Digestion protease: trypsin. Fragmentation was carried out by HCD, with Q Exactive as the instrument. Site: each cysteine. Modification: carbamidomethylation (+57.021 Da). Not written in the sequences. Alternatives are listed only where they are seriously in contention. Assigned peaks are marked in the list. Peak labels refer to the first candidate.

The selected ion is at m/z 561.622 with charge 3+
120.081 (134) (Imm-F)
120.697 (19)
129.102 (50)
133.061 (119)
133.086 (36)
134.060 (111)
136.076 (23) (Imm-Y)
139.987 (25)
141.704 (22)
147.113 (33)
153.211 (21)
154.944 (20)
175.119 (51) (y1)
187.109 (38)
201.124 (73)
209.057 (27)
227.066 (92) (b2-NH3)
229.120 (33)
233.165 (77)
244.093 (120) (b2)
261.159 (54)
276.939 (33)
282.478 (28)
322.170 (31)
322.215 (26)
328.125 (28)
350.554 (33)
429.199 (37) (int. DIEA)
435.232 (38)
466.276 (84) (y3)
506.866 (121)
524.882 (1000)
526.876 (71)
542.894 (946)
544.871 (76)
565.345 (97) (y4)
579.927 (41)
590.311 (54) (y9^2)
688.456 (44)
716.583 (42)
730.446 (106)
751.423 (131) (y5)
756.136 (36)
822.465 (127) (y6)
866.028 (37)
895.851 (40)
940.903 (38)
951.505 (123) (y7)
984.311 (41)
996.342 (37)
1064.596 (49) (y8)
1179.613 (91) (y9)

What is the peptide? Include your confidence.
DQFLDIEAWVYKR, probability 0.99